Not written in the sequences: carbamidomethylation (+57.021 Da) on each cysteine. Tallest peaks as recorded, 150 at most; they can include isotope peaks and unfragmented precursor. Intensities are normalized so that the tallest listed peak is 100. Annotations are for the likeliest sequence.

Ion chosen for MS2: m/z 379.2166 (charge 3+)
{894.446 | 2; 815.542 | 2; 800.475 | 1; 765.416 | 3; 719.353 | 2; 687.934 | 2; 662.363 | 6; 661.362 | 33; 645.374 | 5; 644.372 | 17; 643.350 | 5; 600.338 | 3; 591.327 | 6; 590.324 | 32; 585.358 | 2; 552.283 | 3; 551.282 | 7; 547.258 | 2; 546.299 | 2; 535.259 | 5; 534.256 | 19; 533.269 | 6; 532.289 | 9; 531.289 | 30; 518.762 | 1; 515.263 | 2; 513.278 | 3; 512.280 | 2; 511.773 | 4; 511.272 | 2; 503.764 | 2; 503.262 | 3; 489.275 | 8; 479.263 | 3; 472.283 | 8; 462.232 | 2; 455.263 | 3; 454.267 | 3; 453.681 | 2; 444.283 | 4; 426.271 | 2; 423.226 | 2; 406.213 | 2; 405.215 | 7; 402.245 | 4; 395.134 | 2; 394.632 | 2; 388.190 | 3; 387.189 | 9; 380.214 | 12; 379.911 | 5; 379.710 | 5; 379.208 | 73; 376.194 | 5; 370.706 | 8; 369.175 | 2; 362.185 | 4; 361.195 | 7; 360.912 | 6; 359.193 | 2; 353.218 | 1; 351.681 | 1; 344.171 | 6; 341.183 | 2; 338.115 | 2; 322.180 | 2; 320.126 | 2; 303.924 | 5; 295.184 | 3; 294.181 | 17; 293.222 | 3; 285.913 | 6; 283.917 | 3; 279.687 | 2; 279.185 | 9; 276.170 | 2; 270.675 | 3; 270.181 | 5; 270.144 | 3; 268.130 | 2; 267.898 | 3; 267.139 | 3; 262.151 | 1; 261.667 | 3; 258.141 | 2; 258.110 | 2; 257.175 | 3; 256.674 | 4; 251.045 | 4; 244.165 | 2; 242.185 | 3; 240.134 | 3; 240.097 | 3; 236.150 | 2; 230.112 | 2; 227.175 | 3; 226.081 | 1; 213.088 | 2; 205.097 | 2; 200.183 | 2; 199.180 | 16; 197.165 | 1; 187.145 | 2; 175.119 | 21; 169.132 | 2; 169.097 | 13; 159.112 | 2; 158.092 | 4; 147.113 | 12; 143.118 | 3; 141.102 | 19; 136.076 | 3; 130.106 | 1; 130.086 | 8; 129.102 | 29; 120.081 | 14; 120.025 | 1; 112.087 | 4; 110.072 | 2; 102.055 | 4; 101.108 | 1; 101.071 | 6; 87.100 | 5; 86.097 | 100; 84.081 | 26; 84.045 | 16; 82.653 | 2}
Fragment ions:
* 147.113 = y1+
* 294.181 = y2+
* 423.226 = y3+
* 551.282 = y4+
* 765.416 = y6+
* 894.446 = y7+
* 511.773 = y8++
* 242.185 = b2+
* 472.283 = b4+
* 585.358 = b5+
* 129.102 = y1-H2O+
* 130.086 = y1-NH3+
* 276.170 = y2-H2O+
* 405.215 = y3-H2O+
* 533.269 = y4-H2O+
* 534.256 = y4-NH3+
* 267.139 = y4-H2O++
* 503.262 = y8-NH3++
* 353.218 = b3-H2O+
* 454.267 = b4-H2O+
* 444.283 = a4+
* 341.183 = internal KET-H2O
* 359.193 = internal KET
* 84.045 = imm. E-H2O
* 84.081 = imm. K-NH3
* 86.097 = imm. L/I
* 101.071 = imm. Q
* 101.108 = imm. K
* 102.055 = imm. E
* 120.081 = imm. F
* 87.100 = imm. L/I M+1
* 130.106 = y1-H2O+ M+1
* 295.184 = y2+ M+1
* 503.764 = y8-NH3++ M+1
* 535.259 = y4-NH3+ M+1
* 552.283 = y4+ M+1
Top candidate: IKETIQEFK
Assignment confidence: 0.99
Modified residues: none; Elemental formula: C52H86N12O16; Theoretical neutral mass: 1134.6285 Da; Precursor error: -0.4 ppm; Matched intensity: 39%; Source protein: NADPH dehydrogenase (namA, A0ABM5LYM7); Position in protein: 139-147; Species: Bacillus atrophaeus; Precursor neutral mass: 1134.628 Da; Residues whose order the peaks leave open: none

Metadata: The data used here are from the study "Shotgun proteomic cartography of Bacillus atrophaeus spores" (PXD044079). Species sampled: Bacillus atrophaeus ATCC 9372. Experimental condition: strain: ATCC 9372; material: spores; extract: SDS-PAGE single band, trypsin digest. Peptides were generated by digestion with trypsin. Spectra from Q Exactive HF.